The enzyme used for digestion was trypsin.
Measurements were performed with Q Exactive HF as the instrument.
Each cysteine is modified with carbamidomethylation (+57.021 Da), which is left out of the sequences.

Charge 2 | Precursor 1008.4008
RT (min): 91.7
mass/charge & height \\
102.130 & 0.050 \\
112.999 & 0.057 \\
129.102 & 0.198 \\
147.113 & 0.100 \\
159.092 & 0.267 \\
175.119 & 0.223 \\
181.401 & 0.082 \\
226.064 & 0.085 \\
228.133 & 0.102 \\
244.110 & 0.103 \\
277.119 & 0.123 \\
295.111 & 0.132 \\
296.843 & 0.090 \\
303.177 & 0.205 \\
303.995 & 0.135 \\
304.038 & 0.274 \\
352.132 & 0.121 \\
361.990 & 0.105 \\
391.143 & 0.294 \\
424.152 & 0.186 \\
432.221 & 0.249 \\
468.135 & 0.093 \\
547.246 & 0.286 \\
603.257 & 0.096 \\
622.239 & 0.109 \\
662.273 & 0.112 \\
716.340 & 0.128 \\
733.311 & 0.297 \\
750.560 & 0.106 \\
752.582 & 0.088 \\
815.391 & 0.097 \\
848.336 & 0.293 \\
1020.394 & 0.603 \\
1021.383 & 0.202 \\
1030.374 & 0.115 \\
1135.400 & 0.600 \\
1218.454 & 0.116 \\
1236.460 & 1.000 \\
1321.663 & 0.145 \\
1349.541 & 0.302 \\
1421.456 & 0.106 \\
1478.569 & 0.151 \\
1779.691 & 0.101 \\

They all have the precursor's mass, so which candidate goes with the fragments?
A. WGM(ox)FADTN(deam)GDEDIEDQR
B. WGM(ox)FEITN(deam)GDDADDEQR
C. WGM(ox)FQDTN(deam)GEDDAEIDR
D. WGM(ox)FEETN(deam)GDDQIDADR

B: WGM(ox)FEITN(deam)GDDADDEQR. Series b and y, matched ions: 6 for A, 12 for B, 4 for C and 5 for D.

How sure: 98%
Explained peaks: 175.119 = y1, 303.177 = y2, 432.221 = y3, 547.246 = y4, 662.273 = y5, 733.311 = y6, 848.336 = y7, 1020.394 = y9, 1236.460 = y11, 1349.541 = y12, 244.110 = b2, 391.143 = b3, 1218.454 = y11-H2O, 603.257 = b5-CH4SO, 716.340 = b6-CH4SO, 277.119 = internal FE, 295.111 = internal M(ox)F, 352.132 = internal GM(ox)F, 424.152 = internal M(ox)FE, 159.092 = imm(W)